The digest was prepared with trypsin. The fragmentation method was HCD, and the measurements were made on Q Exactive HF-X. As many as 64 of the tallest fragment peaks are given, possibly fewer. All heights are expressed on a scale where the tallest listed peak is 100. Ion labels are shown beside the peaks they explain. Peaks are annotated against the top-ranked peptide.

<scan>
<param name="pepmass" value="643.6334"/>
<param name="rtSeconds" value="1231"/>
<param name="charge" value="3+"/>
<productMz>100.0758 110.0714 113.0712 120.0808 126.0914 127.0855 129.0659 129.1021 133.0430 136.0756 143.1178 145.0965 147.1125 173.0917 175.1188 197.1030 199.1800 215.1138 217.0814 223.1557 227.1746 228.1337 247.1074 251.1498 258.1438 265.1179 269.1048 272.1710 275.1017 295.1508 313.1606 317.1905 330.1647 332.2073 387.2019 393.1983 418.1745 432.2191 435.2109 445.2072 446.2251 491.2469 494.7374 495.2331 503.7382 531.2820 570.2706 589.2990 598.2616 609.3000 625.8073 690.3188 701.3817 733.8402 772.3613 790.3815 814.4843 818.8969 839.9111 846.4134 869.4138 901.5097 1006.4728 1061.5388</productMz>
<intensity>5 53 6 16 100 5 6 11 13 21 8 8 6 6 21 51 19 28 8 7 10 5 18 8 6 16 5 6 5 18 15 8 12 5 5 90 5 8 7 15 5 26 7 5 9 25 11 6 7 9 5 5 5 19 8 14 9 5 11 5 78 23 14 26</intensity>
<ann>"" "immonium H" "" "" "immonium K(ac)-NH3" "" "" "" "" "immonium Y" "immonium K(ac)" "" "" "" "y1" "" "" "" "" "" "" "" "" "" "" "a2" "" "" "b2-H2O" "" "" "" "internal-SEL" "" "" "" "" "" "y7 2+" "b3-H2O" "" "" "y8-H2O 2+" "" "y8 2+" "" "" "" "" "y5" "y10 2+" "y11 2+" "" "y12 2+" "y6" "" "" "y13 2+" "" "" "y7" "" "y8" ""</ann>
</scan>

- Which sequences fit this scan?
  EYK(ac)SELMHPYYAAER
Certainty: almost certain, 99%

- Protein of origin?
  Carboxyl transferase (SCO5535, O86517), residues 473 to 487.